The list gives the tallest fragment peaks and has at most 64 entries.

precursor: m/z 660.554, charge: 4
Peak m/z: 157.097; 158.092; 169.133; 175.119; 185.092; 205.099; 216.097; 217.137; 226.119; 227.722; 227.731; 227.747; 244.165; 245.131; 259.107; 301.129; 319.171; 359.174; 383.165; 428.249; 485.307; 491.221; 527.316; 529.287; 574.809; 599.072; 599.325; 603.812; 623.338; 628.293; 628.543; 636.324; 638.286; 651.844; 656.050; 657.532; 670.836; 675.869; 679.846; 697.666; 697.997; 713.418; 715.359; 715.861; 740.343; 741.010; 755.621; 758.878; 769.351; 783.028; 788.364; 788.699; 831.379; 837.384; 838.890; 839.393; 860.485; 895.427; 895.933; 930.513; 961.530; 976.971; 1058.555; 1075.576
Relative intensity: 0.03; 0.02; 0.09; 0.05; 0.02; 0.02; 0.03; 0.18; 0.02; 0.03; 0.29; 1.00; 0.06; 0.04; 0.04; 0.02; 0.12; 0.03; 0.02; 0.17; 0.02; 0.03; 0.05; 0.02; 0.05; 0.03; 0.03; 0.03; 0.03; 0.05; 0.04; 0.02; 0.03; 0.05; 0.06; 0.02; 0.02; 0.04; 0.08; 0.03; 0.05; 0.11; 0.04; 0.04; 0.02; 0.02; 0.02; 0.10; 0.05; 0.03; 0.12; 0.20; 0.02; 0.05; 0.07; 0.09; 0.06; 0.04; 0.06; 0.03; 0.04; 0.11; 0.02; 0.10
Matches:
* (+42.01)-SFGSEHYLC(+57.02)SASSYRKVFGDGSR | near certain, 99%
Calculated mass: 2638.1870 Da
Explained intensity: 35%
Bond coverage: 15 of 22
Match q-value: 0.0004
Precursor neutral mass: 2638.187 Da
Order not shown by the fragments: E5-H6, S13-V17, G19-D20, G21-S22
Labelled peaks:
ion	m/z
y1-NH3+	158.092
y1+	175.119
b2-H2O+	259.107
y3+	319.171
y5+	491.221
y22++++	628.293
y22++++ 13C	628.543
y11++	636.324
y6+	638.286
precursor-H2O++++	656.050
y12-H2O++	670.836
y12++	679.846
y13++	715.359
y13++ 13C	715.861
y19+++	740.343
y14++	758.878
y20+++	769.351
y21+++	788.364
y21+++ 13C	788.699
y22+++	837.384
y15++	838.890
y15++ 13C	839.393
y16++	895.427
y16++ 13C	895.933
y17++	976.971

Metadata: The protease used was trypsin. The technique used to fragment the peptides was HCD.